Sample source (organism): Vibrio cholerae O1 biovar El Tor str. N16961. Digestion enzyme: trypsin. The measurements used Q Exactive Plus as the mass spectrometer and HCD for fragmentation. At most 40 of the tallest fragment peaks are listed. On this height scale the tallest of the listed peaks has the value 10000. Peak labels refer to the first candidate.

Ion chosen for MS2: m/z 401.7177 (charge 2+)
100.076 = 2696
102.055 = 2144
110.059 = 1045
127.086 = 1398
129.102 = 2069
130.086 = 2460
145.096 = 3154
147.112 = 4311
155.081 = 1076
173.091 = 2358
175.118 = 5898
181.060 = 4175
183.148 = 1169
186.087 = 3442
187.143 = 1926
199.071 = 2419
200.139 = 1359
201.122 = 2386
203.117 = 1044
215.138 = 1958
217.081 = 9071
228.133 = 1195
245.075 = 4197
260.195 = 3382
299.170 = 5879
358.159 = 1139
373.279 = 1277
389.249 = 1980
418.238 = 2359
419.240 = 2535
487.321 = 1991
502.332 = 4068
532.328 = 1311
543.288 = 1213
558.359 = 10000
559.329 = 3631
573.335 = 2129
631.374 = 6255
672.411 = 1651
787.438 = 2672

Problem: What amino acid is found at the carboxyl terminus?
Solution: Lysine (K).

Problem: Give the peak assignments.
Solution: y1 = 147.112, y2 = 260.195, y3 = 373.279, y4 = 487.321, y5 = 558.359, b2 = 245.075, y1-H2O = 129.102, y1-NH3 = 130.086, a2 = 217.081, internal ANL = 299.170, E immonium = 102.055

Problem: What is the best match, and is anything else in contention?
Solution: DEANLIK, 99%

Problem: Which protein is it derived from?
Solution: Spermidine/putrescine transport system permease protein PotB (VC_1427, Q9KS34), residues 40 to 46.

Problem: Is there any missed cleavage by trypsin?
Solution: Zero missed sites.

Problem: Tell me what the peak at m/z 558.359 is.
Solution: At m/z 558.359: y5, corresponding to the last 5 residues (ANLIK), charge 1+.